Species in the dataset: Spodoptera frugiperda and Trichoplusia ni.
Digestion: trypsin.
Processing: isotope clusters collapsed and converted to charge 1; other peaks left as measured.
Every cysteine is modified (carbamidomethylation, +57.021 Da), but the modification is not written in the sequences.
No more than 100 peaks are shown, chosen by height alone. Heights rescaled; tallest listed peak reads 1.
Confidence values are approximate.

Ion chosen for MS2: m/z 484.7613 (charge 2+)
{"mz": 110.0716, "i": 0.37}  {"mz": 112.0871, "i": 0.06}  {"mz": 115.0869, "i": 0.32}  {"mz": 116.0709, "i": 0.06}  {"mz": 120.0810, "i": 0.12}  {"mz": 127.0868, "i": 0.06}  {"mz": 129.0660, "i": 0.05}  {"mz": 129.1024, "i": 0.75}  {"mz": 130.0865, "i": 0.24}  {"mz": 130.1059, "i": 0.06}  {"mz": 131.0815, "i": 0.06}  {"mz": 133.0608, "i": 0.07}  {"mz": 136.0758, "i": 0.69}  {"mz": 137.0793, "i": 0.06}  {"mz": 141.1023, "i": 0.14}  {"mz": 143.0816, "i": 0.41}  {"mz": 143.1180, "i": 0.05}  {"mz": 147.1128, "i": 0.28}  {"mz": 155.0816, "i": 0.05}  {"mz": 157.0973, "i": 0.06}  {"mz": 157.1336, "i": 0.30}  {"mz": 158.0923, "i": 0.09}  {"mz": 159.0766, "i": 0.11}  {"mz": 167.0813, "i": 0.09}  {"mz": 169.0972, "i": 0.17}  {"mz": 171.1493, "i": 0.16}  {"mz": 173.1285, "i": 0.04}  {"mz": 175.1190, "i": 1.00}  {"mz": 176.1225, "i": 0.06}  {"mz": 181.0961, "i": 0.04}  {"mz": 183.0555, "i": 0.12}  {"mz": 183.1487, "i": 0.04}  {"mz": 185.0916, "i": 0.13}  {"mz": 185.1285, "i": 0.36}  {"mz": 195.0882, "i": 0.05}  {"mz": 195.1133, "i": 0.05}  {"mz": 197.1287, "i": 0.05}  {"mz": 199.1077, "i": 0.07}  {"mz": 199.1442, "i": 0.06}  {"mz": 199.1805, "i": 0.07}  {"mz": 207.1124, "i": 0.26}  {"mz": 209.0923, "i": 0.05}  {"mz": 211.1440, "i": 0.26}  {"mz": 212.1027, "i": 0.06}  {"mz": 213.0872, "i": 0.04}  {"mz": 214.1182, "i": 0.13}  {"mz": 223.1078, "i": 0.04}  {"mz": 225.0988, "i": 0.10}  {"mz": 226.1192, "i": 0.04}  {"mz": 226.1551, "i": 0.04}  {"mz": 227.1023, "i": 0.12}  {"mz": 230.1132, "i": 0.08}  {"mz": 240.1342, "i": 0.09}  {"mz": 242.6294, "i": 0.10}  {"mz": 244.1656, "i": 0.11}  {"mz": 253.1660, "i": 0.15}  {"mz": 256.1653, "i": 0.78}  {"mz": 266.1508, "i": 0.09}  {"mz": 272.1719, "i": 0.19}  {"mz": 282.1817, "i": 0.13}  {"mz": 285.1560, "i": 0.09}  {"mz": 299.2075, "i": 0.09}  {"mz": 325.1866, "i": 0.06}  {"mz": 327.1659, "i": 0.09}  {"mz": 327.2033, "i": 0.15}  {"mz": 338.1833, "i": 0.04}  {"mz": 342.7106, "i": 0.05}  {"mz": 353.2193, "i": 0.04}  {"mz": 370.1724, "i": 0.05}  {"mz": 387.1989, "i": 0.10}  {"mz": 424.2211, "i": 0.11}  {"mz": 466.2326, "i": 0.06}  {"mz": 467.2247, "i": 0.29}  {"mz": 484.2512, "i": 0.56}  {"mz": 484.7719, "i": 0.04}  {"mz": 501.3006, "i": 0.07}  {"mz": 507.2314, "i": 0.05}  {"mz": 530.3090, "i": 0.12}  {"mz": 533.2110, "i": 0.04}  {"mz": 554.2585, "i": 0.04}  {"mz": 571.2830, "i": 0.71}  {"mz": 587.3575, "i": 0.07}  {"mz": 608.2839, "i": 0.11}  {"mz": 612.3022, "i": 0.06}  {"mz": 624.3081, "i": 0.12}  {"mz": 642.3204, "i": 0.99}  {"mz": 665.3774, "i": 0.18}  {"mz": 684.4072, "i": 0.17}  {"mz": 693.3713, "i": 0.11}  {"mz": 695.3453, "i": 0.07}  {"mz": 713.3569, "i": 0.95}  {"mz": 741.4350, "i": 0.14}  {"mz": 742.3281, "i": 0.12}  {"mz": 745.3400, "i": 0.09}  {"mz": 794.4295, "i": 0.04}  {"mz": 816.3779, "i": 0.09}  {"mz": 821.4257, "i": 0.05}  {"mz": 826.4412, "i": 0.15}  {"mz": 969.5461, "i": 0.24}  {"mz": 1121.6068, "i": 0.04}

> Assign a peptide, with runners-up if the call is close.
1) AALAASPPDR, probability 0.99

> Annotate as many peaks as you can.
mz,ion
112.0871,imm R-NH3
115.0869,a2
143.0816,b2
158.0923,y1-NH3
175.1190,y1
176.1225,y1 13C
212.1027,int. AAS-H2O
230.1132,int. AAS
256.1653,b3
299.2075,a4
327.1659,int. AASP
327.2033,b4
370.1724,y3-NH3
387.1989,y3
467.2247,y4-NH3
554.2585,y5-NH3
571.2830,y5
624.3081,y6-H2O
642.3204,y6
695.3453,y7-H2O
713.3569,y7
826.4412,y8

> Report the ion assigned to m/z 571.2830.
m/z 571.2830 is labelled y5, which refers to the last 5 residues (SPPDR), charge 1+.

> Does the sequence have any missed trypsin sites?
No.

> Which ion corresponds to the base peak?
What appears at m/z 175.1190 is y1, namely the last residue (R), charge 1+.